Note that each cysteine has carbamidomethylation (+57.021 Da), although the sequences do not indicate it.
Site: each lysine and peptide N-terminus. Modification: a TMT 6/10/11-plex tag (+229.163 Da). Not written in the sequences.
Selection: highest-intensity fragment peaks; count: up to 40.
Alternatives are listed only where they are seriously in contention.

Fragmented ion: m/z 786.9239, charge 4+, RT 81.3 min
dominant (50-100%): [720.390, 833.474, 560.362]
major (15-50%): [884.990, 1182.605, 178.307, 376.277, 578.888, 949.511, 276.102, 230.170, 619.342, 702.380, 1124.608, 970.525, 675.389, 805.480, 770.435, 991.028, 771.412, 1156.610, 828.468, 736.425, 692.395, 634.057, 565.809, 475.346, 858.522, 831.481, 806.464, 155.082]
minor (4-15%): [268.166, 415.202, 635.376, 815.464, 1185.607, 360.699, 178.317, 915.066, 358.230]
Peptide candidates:
- QFNTIPGLM(ox)EGTAKPDYATCVK, 0.98
Intensity explained: 66%
Bond coverage: 13 of 21
Labelled peaks: PG internal at 155.082, cleaved tag at 230.170, IPG internal at 268.166, b1 at 358.230, y1 at 376.277, PGLM(ox) internal at 415.202, y2 at 475.346, b3 at 619.342, y3 at 635.376, a4 at 692.395, b4-H2O at 702.380, b4 at 720.390, y4 at 736.425, y9(2+) at 770.435, y17(3+) at 771.412, a5 at 805.480, b5-H2O at 815.464, b5 at 833.474, y12(2+) at 884.990, y13(2+) at 949.511, y6 at 970.525, y17-CH4SO(2+) at 1124.608, y17(2+) at 1156.610, y8 at 1182.605

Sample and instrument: Origin (species): Arabidopsis thaliana. Protein cleavage by trypsin. Fragment spectra were generated by HCD and measured on Orbitrap Fusion Lumos.